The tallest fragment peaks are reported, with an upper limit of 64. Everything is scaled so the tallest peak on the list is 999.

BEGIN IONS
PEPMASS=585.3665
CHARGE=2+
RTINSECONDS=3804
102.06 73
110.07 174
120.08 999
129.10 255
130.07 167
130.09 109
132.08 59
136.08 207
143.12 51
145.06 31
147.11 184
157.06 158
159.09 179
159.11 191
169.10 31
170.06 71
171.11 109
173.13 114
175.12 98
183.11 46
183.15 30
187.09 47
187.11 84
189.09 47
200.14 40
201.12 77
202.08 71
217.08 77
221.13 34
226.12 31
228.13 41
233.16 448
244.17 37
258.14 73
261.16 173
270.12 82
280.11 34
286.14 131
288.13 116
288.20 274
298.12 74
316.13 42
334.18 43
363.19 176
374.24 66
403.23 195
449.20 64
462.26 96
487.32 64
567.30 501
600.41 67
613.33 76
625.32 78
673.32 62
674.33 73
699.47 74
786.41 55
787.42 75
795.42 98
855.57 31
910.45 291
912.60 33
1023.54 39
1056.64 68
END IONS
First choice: LGSGGVVLLLNK, 0.90
Calculated monoisotopic mass: 1168.7180 Da | Precursor mass error: +0.4 ppm | Intensity explained: 17% | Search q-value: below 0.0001 | Organism: Drosophila melanogaster | Stretches of unproven order: G5-V6
Peak assignments:
ion	m/z
y1-H2O	129.10
y1-NH3	130.09
a2	143.12
y1	147.11
b2	171.11
b3	258.14
y2	261.16
y3	374.24
y4	487.32
y5	600.41
y6	699.47
y8	855.57
y11	1056.64

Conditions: The sample was obtained from Drosophila melanogaster. Digestion enzyme: trypsin. Fragmentation: HCD; instrument: Q Exactive.